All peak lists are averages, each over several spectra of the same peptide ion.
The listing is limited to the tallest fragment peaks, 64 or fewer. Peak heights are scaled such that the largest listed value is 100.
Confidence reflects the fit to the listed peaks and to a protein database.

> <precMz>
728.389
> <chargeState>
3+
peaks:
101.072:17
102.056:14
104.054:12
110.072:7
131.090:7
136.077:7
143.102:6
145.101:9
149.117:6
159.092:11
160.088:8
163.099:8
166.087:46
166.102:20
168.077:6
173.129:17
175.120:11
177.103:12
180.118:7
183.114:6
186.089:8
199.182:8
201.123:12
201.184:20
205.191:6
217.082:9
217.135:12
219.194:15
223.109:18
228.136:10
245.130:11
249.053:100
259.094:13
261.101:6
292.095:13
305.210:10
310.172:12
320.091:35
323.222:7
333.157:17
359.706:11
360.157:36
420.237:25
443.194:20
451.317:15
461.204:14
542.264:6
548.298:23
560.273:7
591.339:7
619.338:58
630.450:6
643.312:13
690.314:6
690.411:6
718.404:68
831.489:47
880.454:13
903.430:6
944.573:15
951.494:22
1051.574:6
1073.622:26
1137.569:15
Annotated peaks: 166.087 is y1, 223.109 is y2, 420.237 is b1, 548.298 is b2, 619.338 is b3, 718.404 is b4, 831.489 is b5, 944.573 is b6, 1073.622 is b7, 333.157 is y3-H2O, 591.339 is a3, 690.411 is a4, 360.157 is int(PFD), 461.204 is int(PFDT), 560.273 is int(PFDTV), 101.072 is imm Q, 102.056 is imm E, 305.210 is cleaved tag
Ranking:
* [iTRAQ8plex]-DQAVLIEPFDTVTVQGF (99%)
Calculated mass: 2182.1465 Da
Explained intensity: 43%
From protein: Protein YdgH (ydgH, P76177)
Position in protein: 113-129

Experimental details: The sample originates from Escherichia coli. Method used for fragmentation: HCD.